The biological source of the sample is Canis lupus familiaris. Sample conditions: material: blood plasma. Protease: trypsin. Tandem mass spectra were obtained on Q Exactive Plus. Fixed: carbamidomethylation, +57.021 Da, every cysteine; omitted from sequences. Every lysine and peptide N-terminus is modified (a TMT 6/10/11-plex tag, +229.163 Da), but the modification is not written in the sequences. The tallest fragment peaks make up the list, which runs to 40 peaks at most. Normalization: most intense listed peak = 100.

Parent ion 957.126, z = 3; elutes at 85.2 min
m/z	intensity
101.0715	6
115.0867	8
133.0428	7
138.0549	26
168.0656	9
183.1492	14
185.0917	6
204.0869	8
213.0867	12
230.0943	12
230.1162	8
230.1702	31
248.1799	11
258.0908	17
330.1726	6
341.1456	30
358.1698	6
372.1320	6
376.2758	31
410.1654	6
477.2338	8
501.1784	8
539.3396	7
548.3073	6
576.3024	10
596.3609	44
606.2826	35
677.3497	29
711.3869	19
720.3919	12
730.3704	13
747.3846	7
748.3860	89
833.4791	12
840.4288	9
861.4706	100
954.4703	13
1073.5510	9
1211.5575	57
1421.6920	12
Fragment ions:
376.2758	y1 +K
539.3396	y2 +Y
596.3609	y3 +G
711.3869	y4 +D
840.4288	y5 +E
954.4703	y6 +N
1211.5575	y8 +PC
606.2826	y8^2
1421.6920	y10 +PL
477.2338	b2 +SC
576.3024	b3 +V
677.3497	b4 +T
748.3860	b5 +A
861.4706	b6 +I
1073.5510	b8 +PD
730.3704	b5-18
548.3073	a3
720.3919	a5
833.4791	a6
185.0917	int(SP)
213.0867	int(PD)
230.0943	int(PC-28)
258.0908	int(PC)
341.1456	int(PDQ)
372.1320	int(PCN)
501.1784	int(PDQC)
101.0715	Q immonium
133.0428	C(cam) immonium
230.1702	whole tag
Sequence: SCVTAIPDQCSPLPCNEDGYK, probability 99%
PTMs: only the fixed ones; Elemental formula: C115[13C]8H195N29[15N]2O41S3; Matched intensity: 86%; Bonds covered: 14 of 20; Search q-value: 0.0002; Precursor neutral mass: 2868.356 Da; Residues whose order the peaks leave open: S1-C2, P7-D8, Q9-S11, P12-L13, P14-C15